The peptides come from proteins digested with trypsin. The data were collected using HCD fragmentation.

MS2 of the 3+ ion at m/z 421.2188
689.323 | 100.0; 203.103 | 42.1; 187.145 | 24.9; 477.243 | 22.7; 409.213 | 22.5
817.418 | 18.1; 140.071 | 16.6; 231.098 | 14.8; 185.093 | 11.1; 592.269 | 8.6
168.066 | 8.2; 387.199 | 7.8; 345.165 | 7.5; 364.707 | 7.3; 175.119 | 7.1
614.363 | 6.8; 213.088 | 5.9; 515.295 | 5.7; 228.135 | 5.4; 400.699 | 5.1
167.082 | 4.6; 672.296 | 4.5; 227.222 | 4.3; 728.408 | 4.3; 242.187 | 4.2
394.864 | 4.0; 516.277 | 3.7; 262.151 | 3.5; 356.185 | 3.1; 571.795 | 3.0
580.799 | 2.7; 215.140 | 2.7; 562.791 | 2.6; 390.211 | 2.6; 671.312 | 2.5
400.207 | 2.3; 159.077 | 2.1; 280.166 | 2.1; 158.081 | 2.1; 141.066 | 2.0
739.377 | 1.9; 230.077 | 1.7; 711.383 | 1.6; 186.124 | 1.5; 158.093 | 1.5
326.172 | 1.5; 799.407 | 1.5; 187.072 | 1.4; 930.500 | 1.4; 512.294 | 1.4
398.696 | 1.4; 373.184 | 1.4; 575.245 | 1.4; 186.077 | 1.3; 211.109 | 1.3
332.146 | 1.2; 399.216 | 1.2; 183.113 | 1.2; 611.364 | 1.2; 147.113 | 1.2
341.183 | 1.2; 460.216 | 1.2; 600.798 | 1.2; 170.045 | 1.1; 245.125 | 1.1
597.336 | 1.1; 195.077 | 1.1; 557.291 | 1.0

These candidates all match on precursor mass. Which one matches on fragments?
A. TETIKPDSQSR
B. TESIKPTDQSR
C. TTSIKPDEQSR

Pick A, TETIKPDSQSR. The b and y ions that match come to 14 for A, 6 for B and 5 for C.

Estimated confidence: 0.99
Peak identities: y6 689.32, a2 203.10, int. TI-CO 187.15, y4 477.24, y7++ 409.21, y7 817.42, b2 231.10, y5 592.27, y6++ 345.17, y1 175.12, b2-H2O 213.09, y7-NH3++ 400.70, y6-NH3 672.30, int. IK 242.19, y9++ 516.28, y2 262.15, y10-H2O++ 571.80, y10++ 580.80, int. TI 215.14, y3 390.21, y6-H2O 671.31, y7-H2O++ 400.21, y1-NH3 158.09, y7-H2O 799.41, y8 930.50, y3-NH3 373.18, y5-NH3 575.25, b3 332.15, int. KPD 341.18, y4-NH3 460.22, y2-NH3 245.13